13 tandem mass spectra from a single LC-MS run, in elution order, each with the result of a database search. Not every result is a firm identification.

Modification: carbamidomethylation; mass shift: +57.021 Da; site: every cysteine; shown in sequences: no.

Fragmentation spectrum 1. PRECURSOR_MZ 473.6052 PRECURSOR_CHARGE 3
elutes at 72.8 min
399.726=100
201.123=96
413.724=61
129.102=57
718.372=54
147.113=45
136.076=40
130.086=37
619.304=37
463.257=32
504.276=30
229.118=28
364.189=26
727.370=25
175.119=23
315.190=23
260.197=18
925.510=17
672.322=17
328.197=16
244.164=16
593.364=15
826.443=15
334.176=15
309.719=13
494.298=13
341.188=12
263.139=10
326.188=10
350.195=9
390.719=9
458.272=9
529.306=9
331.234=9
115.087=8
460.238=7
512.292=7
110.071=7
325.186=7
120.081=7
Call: LPKPLPVPDSEPK as its M+2 isotope (moderate)
Annotated peaks:
| m/z | ion |
|---|---|
| 147.113 | y1 |
| 244.164 | y2 |
| 460.238 | y4 |
| 672.322 | y6 |
| 129.102 | y1-18 |
| 130.086 | y1-17 |

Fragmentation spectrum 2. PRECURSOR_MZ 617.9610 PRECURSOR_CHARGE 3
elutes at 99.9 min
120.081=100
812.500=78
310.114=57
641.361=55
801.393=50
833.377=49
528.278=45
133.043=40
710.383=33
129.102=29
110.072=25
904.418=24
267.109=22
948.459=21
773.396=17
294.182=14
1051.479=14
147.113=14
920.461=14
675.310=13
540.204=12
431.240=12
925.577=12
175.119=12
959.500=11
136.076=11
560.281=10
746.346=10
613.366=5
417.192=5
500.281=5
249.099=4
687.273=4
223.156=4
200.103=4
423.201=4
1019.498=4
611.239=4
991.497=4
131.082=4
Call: R[Methyl]IEEVCFASADEHFK (very weak); else RIE[Methyl]EVCFASADEHFK (very weak); else RIEE[Methyl]VCFASADEHFK (very weak)
The peaks do not settle the modification site.
Annotated peaks (first sequence):
| m/z | ion |
|---|---|
| 147.113 | y1 |
| 294.182 | y2 |
| 431.240 | y3 |
| 560.281 | y4 |
| 675.310 | y5 |
| 746.346 | y6 |
| 833.377 | y7 |
| 417.192 | y7(2+) |
| 904.418 | y8 |
| 1051.479 | y9 |
| 641.361 | b5 |
| 801.393 | b6 |
| 948.459 | b7 |
| 1019.498 | b8 |
| 129.102 | y1-18 |
| 613.366 | a5 |
| 773.396 | a6 |
| 920.461 | a7 |
| 991.497 | a8 |
| 249.099 | internal-EH-18 |
| 267.109 | internal-EH |
| 110.072 | imm(H) |
| 120.081 | imm(F) |
| 133.043 | imm(C(cam)) |

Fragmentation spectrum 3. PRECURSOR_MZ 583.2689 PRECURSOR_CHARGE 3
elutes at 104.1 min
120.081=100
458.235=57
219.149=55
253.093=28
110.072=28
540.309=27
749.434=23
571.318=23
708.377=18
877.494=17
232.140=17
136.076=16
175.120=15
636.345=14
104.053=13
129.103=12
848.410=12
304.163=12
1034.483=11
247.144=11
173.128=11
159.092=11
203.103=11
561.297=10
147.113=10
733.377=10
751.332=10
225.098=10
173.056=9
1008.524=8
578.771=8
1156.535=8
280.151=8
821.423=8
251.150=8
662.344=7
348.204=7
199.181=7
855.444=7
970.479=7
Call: no confident match

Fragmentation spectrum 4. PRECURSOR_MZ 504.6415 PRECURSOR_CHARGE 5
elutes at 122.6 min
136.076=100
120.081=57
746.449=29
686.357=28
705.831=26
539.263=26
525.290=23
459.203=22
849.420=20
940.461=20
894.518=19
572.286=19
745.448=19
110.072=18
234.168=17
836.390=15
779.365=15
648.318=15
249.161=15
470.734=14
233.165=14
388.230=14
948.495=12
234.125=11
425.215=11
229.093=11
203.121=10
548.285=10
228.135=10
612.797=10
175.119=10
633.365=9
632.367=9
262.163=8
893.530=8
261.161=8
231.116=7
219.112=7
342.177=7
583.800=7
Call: MVNNIYLNFDAFHGDKDHGGVR (moderate)
Annotated peaks:
| m/z | ion |
|---|---|
| 175.119 | y1 |
| 388.230 | y4 |
| 525.290 | y5 |
| 940.461 | y9 |
| 470.734 | y9(2+) |
| 539.263 | y10(2+) |
| 612.797 | y11(2+) |
| 648.318 | y12(2+) |
| 705.831 | y13(2+) |
| 779.365 | y14(2+) |
| 836.390 | y15(2+) |
| 231.116 | b2 |
| 459.203 | b4 |
| 572.286 | b5 |
| 203.121 | a2 |
| 219.112 | internal-AF |
| 228.135 | internal-NI |
| 229.093 | internal-NN |
| 342.177 | internal-NNI |
| 110.072 | imm(H) |
| 120.081 | imm(F) |
| 136.076 | imm(Y) |

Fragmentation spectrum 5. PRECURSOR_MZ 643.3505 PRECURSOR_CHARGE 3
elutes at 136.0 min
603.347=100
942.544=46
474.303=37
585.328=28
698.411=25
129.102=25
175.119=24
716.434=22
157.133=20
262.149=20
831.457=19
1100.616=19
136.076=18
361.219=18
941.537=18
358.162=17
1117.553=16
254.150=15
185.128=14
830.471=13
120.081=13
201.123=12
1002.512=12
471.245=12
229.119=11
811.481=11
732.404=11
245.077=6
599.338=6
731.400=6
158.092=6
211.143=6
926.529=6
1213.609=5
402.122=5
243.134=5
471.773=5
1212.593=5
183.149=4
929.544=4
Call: VKD[Methyl]ELVLDGNDIELVSR (weak); else VKDE[Methyl]LVLDGNDIELVSR (very weak); else VKDE[Methyl]IVLDGNDIELVSR (very weak)
Annotated peaks (first sequence):
| m/z | ion |
|---|---|
| 175.119 | y1 |
| 262.149 | y2 |
| 361.219 | y3 |
| 474.303 | y4 |
| 603.347 | y5 |
| 716.434 | y6 |
| 831.457 | y7 |
| 1002.512 | y9 |
| 1117.553 | y10 |
| 599.338 | b5 |
| 698.411 | b6 |
| 811.481 | b7 |
| 926.529 | b8 |
| 1212.593 | b11 |
| 158.092 | y1-17 |
| 585.328 | y5-18 |
| 1213.609 | y11-17 |
| 211.143 | b2-17 |
| 201.123 | internal-LD-28 |
| 229.119 | internal-LD |
| 243.134 | internal-EL |
| 358.162 | internal-DIE |
| 402.122 | internal-DGND |
| 471.245 | internal-D[Methyl]ELV |

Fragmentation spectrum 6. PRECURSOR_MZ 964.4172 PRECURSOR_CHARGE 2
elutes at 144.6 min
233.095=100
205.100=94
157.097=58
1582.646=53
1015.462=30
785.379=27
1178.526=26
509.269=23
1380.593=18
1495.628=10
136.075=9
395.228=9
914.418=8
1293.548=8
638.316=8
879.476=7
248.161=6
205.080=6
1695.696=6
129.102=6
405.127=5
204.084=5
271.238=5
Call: unknown

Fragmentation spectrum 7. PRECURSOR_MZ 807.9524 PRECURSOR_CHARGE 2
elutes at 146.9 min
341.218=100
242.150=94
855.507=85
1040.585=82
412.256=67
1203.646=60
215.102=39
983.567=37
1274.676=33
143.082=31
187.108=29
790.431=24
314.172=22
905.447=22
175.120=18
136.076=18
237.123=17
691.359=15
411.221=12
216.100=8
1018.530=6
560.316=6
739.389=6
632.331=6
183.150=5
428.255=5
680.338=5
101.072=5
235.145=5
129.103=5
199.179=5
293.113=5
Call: [Carbamyl]-VVVAYGGAPITQQLR (strong)
Modified residues: carbamylation on the N-terminus | Theoretical neutral mass: 1613.8889 Da | Matched intensity: 72% | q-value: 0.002
Annotated peaks:
| m/z | ion |
|---|---|
| 175.120 | y1 |
| 855.507 | y7 |
| 428.255 | y7(2+) |
| 983.567 | y9 |
| 1040.585 | y10 |
| 1203.646 | y11 |
| 1274.676 | y12 |
| 143.082 | b1 |
| 242.150 | b2 |
| 341.218 | b3 |
| 412.256 | b4 |
| 101.072 | imm(Q) |
| 136.076 | imm(Y) |

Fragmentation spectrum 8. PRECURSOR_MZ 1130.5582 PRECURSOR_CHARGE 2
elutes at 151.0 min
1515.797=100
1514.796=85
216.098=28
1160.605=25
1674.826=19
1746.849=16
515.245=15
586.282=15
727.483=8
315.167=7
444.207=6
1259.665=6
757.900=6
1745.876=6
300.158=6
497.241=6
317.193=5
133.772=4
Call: SQVEAACPGTVSCAD[Methyl]ILAVAAR (very weak)
Annotated peaks:
| m/z | ion |
|---|---|
| 317.193 | y3 |
| 1160.605 | y11 |
| 1259.665 | y12 |
| 1514.796 | y15 |
| 757.900 | y15(2+) |
| 1674.826 | y16 |
| 1745.876 | y17 |
| 216.098 | b2 |
| 315.167 | b3 |
| 444.207 | b4 |
| 515.245 | b5 |
| 586.282 | b6 |
| 497.241 | b5-18 |
| 1515.797 | y15 M+1 |

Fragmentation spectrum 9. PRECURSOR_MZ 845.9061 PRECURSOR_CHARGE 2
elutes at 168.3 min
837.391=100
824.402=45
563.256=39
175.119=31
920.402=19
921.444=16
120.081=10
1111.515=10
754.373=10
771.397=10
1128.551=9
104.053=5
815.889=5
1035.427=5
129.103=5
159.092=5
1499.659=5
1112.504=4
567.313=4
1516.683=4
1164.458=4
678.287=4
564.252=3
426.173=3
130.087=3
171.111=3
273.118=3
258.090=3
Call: [Carbamyl]-RLTLEDLEDSWDR (strong)
Modified residues: carbamylation on the N-terminus | Theoretical neutral mass: 1689.7958 Da | Matched intensity: 70% | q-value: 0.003
Annotated peaks:
| m/z | ion |
|---|---|
| 175.119 | y1 |
| 563.256 | y4 |
| 678.287 | y5 |
| 920.402 | y7 |
| 1035.427 | y8 |
| 1164.458 | y9 |
| 771.397 | b6 |
| 1128.551 | b9 |
| 1516.683 | b12 |
| 273.118 | y2-17 |
| 754.373 | b6-17 |
| 1111.515 | b9-17 |
| 1499.659 | b12-17 |
| 837.391 | prec-17(2+) |
| 159.092 | imm(W) |

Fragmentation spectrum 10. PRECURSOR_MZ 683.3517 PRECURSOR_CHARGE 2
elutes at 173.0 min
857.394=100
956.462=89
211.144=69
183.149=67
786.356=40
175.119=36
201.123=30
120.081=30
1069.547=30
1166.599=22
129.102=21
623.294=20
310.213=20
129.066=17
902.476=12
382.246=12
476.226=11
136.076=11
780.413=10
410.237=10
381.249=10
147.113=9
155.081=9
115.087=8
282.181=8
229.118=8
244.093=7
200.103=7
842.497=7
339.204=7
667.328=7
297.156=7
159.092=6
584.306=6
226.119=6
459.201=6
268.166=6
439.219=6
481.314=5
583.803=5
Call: DLNEILDLYEK as its M+1 isotope (moderate)
Annotated peaks:
| m/z | ion |
|---|---|
| 147.113 | y1 |
| 439.219 | y3 |
| 667.328 | y5 |
| 780.413 | y6 |
| 229.118 | b2 |
| 129.102 | y1-18 |
| 201.123 | a2 |
| 136.076 | imm(Y) |

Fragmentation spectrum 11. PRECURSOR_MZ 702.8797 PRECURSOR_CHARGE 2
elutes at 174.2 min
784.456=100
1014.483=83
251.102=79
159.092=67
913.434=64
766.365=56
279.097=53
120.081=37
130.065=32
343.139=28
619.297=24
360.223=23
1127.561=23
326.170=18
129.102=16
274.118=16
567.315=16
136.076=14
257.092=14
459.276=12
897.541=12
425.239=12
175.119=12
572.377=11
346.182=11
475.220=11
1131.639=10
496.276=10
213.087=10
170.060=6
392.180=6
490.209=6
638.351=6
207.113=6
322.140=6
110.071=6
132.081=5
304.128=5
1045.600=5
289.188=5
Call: unidentified

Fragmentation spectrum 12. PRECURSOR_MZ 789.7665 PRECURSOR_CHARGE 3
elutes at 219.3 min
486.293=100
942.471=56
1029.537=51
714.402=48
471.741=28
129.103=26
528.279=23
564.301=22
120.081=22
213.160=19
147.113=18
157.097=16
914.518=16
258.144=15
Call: none found

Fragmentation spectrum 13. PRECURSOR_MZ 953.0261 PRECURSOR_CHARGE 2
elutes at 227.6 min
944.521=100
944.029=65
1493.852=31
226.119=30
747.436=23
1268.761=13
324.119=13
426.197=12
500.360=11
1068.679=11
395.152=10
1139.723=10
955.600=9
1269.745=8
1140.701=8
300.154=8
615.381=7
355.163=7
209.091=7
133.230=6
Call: HAEAPQEALQVLDIVLR as its M+3 isotope (strong)
Modified residues: none | Theoretical neutral mass: 1901.0371 Da | Matched intensity: 35%
Annotated peaks:
| m/z | ion |
|---|---|
| 500.360 | y4 |
| 615.381 | y5 |
| 955.600 | y8 |
| 1068.679 | y9 |
| 1139.723 | y10 |
| 1268.761 | y11 |
| 1493.852 | y13 |
| 747.436 | y13(2+) |
| 355.163 | internal-PQE |
| 426.197 | internal-EAPQ |

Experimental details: Proteolytic enzyme: trypsin. The instrument was Q Exactive.